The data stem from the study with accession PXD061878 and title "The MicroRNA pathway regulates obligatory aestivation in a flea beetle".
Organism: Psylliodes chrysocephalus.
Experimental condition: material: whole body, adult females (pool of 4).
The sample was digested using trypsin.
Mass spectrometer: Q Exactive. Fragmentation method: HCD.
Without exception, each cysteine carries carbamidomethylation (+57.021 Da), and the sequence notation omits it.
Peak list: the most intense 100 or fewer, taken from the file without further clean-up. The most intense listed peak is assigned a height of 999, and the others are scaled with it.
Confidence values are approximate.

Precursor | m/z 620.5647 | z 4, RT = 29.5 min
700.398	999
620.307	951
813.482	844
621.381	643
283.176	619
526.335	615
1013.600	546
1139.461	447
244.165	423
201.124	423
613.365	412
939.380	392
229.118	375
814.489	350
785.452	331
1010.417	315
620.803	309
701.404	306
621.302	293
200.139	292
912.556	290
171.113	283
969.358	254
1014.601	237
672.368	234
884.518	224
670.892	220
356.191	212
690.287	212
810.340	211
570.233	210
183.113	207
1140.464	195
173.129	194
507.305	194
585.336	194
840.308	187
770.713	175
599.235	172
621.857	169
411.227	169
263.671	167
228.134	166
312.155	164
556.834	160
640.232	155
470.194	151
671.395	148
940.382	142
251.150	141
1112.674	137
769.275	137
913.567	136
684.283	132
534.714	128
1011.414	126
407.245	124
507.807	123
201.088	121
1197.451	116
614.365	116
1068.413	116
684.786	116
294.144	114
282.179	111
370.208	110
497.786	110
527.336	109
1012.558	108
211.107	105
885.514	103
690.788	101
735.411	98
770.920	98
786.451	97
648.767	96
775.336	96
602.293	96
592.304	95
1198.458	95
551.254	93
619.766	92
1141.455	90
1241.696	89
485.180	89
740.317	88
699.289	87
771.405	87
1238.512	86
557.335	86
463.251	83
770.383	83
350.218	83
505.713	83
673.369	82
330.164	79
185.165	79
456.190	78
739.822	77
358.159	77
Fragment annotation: 244.17 is y2+ | 526.34 is y5+ | 263.67 is y5++ | 613.37 is y6+ | 700.40 is y7+ | 813.48 is y8+ | 407.25 is y8++ | 912.56 is y9+ | 1013.60 is y10+ | 507.31 is y10++ | 1112.67 is y11+ | 556.83 is y11++ | 1241.70 is y12+ | 670.89 is y13++ | 735.41 is y14++ | 770.38 is y22+++ | 171.11 is b2+ | 551.25 is b5+ | 810.34 is b8+ | 939.38 is b9+ | 470.19 is b9++ | 1010.42 is b10+ | 505.71 is b10++ | 1139.46 is b11+ | 570.23 is b11++ | 684.28 is b13++ | 775.34 is b15-H2O++ | 173.13 is int(VT-CO) | 183.11 is int(VT-H2O) | 201.09 is int(EA) | 201.12 is int(VT) | 211.11 is int(EV-H2O) | 229.12 is int(EV) | 283.18 is int(PGK) | 312.16 is int(EVT-H2O) | 330.16 is int(EVT) | 358.16 is int(EVE) | 370.21 is int(SPGK) | 507.81 is y10++ isotope | 527.34 is y5+ isotope | 557.34 is y11++ isotope | 614.37 is y6+ isotope | 671.40 is y13++ isotope | 684.79 is b13++ isotope | 701.40 is y7+ isotope | 770.71 is y22+++ isotope | 814.49 is y8+ isotope | 913.57 is y9+ isotope | 940.38 is b9+ isotope | 1011.41 is b10+ isotope | 1014.60 is y10+ isotope | 1140.46 is b11+ isotope
ID: AVNEHGSDEAEVEVTVLSSPGKPK - high
Modified residues: none; Elemental formula: C105H171N29O40; Theoretical neutral mass: 2478.2238 Da; Error: +2.4 ppm; Explained intensity: 61%; Bond coverage: 15 of 23; Source protein: non-specific serine/threonine protein kinase (PSYICH_LOCUS4557, A0A9P0CR31); Location: 2944-2967; Taxon: Psylliodes chrysocephalus; Order not shown by the fragments: A1-V2, N3-H5, G6-D8, P20-K22, P23-K24